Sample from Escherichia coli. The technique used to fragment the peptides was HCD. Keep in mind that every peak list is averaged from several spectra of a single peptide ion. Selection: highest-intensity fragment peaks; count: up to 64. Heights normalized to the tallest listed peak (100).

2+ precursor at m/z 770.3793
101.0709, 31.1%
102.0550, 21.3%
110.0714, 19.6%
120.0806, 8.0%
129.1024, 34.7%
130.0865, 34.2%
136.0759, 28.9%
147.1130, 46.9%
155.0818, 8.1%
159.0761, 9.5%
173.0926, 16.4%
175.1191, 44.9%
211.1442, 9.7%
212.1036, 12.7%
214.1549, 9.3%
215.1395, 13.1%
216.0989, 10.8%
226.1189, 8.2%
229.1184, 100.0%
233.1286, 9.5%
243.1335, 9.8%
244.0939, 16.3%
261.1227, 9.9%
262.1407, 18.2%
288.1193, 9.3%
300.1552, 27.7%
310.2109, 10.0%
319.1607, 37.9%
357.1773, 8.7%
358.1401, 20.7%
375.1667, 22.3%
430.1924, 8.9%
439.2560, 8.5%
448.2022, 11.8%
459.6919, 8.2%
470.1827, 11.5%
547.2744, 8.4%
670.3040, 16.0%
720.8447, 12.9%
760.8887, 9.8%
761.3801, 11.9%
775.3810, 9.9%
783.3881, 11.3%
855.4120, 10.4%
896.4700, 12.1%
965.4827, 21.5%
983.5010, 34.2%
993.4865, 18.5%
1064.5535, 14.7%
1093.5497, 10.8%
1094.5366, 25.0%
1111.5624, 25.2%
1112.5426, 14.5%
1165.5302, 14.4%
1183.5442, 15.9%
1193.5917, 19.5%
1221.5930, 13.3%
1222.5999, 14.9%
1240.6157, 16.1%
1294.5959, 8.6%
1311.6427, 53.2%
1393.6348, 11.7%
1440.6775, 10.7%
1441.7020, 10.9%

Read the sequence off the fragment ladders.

Since the precursor at m/z 770.3793 has charge 2+, its neutral mass is 1538.744 Da.

y series, reading in from the C-terminus, initial value water plus a proton (19.018):
y1 147.1130: +128.0952 = K
y2 262.1407: +115.0277 = D
y3 319.1607: +57.0200 = G
y4 470.1827: +151.0220 = E(+21.98)
y6 670.3040: +200.1213 = a mass that would fit L/I + S, or T + V
y7 783.3881: +113.0841 = L/I
y8 896.4700: +113.0819 = L/I
y9 983.5010: +87.0310 = S
y10 1111.5624: +128.0614 = Q
y11 1240.6157: +129.0533 = E
y12 1311.6427: +71.0270 = A
y13 1440.6775: +129.0348 = E
From the last y ion up to MH+: 99.07 = V

Stepping through the b ions from the N-terminus, beginning from a proton (1.007):
b2 229.1184: +228.1111 = a mass that would fit D + L/I, or E + V, or M + P
b3 300.1552: +71.0368 = A
b 1221.5930: +921.4378 = residues left unassigned
b 1393.6348: +172.0418 = a mass that would fit D + G
Spacing between the final b ion and MH+ minus water: 128.11 = K

So far the sequence reads VEAEQSLL{200.1213}E[Cation:Na]GDK, with masses in place of the unread parts. I and L are not distinguished.

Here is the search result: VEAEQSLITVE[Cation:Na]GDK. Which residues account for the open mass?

200.1213 = TV (calculated 200.116)
Its calculated mass is 1538.744 Da, and the precursor gives 1538.744.

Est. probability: 99%
Assignments: y1 +K (147.1130); y2 +D (262.1407); y3 +G (319.1607); y4 +E[Cation:Na] (470.1827); y6 +TV (670.3040); y7 +I (783.3881); y8 +L (896.4700); y9 +S (983.5010); y10 +Q (1111.5624); y11 +E (1240.6157); y12 +A (1311.6427); y13 +E (1440.6775); y13^2 (720.8447); b2 +VE (229.1184); b3 +A (300.1552); b11 (1221.5930); b13 +GD (1393.6348); y1-H2O (129.1024); y1-NH3 (130.0865); y9-H2O (965.4827); y10-H2O (1093.5497); y10-NH3 (1094.5366); y10-H2O^2 (547.2744); y11-H2O (1222.5999); a11 (1193.5917); prec-H2O^2 (761.3801); int(IT) (215.1395); int(QS) (216.0989); Imm-Q (101.0709); Imm-E (102.0550); y13+i (1441.7020)